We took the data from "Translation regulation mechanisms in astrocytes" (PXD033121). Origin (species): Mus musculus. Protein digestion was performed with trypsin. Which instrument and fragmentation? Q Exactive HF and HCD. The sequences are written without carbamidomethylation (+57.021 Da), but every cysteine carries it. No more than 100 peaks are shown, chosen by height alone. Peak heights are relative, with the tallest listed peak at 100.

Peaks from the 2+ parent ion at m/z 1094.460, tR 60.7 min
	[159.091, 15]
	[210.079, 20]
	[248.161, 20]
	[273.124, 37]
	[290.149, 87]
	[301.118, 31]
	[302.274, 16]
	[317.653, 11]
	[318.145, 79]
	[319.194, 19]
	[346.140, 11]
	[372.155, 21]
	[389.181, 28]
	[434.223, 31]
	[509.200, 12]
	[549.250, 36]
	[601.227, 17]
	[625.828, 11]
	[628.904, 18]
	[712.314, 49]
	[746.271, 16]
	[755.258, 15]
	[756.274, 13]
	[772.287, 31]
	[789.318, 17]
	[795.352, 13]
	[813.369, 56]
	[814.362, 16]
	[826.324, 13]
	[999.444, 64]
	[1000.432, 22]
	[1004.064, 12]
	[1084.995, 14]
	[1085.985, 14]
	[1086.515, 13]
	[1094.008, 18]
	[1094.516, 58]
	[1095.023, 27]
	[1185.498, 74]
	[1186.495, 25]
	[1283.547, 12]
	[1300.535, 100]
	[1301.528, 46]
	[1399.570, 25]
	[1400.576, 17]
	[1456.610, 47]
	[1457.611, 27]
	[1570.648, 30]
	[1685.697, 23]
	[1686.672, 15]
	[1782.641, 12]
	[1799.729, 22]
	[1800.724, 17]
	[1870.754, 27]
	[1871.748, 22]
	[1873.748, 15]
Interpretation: [Delta:H(2)C(2)]-QYANDNGVDGEWTYDDATK (0.25); alternatively anything else (0.75)
Ion assignments: 159.09 [immonium W], 248.16 [y2], 290.15 [a2], 301.12 [b2-NH3], 318.15 [b2], 319.19 [y3], 372.16 [b3-NH3], 389.18 [b3], 434.22 [y4], 549.25 [y5], 601.23 [b5-NH3], 712.31 [y6], 772.29 [b7-NH3], 789.32 [b7], 795.35 [y7-H2O], 813.37 [y7], 999.44 [y8], 1185.50 [y10], 1186.50 [y10 iso1], 1300.54 [y11], 1301.53 [y11 iso1], 1399.57 [y12], 1400.58 [y12 iso1], 1456.61 [y13], 1457.61 [y13 iso1], 1570.65 [y14], 1685.70 [y15], 1799.73 [y16], 1800.72 [y16 iso1], 1870.75 [y17], 1871.75 [y17 iso1]